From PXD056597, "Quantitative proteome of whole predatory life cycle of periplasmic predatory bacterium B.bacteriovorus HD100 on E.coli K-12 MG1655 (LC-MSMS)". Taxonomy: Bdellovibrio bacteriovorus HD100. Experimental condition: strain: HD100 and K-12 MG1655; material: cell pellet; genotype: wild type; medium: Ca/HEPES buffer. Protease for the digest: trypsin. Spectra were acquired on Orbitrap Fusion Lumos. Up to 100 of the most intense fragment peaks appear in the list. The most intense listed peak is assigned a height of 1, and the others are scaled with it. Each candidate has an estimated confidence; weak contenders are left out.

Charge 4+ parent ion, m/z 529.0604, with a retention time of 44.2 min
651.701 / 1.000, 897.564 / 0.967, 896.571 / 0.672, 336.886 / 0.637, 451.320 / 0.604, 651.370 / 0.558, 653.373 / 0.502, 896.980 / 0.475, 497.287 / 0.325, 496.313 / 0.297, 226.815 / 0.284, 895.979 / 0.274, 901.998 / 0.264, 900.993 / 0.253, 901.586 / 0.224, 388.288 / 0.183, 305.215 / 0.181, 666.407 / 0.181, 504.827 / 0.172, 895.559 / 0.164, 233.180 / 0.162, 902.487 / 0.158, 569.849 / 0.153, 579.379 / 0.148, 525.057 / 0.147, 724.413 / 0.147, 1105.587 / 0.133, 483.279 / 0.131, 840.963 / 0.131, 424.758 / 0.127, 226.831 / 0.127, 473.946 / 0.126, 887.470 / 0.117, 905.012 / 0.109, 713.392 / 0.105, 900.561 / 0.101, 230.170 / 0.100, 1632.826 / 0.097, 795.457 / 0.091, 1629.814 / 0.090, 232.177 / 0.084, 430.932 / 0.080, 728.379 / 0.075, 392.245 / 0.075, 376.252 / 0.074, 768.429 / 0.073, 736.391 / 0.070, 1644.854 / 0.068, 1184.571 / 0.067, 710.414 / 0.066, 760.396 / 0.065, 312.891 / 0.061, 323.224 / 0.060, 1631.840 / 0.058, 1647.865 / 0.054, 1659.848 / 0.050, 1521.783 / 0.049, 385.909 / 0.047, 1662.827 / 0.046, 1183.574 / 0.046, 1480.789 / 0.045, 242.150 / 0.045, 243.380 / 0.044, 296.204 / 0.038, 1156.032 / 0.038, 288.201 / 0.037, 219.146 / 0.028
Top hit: [TMTpro]-RK[TMTpro]DFYESQK[TMTpro] (confidence 0.99)
Modifications: a TMTpro tag on the N-terminus, a TMTpro tag on K2 and a TMTpro tag on K9 | Monoisotopic mass: 2112.2149 Da | Explained intensity: 24% | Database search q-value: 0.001 | Taxon: Bdellovibrio bacteriovorus | Precursor neutral mass: 2112.212 Da | Residues whose order the peaks leave open: R1-D3
Annotation:
| m/z | ion |
|---|---|
| 305.215 | tag ion |
| 336.886 | b(3)(3+) |
| 385.909 | b(4)(3+) |
| 451.320 | y(1) |
| 483.279 | b(6)(3+) |
| 496.313 | b(3)-NH3(2+) |
| 504.827 | b(3)(2+) |
| 569.849 | b(4)-NH3(2+) |
| 579.379 | y(2) |
| 666.407 | y(3) |
| 724.413 | b(6)(2+) |
| 795.457 | y(4) |
| 1105.587 | y(6) |